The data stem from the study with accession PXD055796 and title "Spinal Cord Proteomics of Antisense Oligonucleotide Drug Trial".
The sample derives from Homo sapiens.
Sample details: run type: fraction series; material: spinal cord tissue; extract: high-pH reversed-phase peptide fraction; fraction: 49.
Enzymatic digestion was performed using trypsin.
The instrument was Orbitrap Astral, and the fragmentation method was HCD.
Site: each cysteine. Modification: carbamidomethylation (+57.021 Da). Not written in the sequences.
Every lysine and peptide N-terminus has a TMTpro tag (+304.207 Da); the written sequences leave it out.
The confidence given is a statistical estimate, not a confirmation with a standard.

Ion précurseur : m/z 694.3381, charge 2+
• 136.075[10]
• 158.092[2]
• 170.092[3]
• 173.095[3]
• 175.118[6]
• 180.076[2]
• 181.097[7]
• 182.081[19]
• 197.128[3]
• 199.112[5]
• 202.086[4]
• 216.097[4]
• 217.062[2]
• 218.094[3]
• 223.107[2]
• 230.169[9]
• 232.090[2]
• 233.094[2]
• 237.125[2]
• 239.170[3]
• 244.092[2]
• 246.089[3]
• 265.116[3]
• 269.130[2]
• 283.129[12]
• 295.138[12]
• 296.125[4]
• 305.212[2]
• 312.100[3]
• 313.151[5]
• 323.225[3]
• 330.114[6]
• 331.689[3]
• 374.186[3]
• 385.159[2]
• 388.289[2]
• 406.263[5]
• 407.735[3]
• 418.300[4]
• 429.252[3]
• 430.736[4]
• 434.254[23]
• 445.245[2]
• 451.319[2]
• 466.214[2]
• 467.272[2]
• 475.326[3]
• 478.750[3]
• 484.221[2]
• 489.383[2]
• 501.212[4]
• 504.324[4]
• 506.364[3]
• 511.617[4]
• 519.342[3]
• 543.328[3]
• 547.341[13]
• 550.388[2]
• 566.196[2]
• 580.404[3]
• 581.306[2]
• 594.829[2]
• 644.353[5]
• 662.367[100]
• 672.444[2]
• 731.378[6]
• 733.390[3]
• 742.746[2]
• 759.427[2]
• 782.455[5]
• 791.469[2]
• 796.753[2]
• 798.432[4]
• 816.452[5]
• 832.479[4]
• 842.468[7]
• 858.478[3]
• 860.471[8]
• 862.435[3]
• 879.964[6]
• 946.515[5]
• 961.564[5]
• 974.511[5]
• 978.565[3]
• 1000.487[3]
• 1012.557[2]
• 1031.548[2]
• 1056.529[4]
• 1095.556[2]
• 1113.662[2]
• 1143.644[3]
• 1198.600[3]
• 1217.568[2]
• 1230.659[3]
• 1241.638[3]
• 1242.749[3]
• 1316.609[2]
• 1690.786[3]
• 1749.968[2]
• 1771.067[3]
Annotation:
Imm-Y: 136.075
y(1): 182.081
int(TN): 216.097
int(NM-CO): 218.094
int(MT): 233.094
int(NM): 246.089
y(2)-H2O: 265.116
y(2): 283.129
int(PTN-H2O): 295.138
whole tag: 305.212
int(PTN): 313.151
a(1): 406.263
b(1): 434.254
a(2): 519.342
b(2): 547.341
b(3)-H2O: 644.353
b(3): 662.367
b(4): 759.427
a(5): 832.479
b(5): 860.471
a(6): 946.515
b(6): 974.511
Ranking:
1) ELDPTNMTY | high, 99%
Formula: C54[13C]7H95N11[15N]2O21S | Monoisotopic mass: 1386.6662 Da | Precursor mass error: -3.3 ppm | Explained intensity: 49% | Backbone bonds with an ion: 8 of 8 | From protein: Stress-induced-phosphoprotein 1 (STIP1, P31948) | Position in protein: 253-261 | Organism: Homo sapiens | Specificity: one end was not made by the enzyme | Residues whose order the peaks leave open: none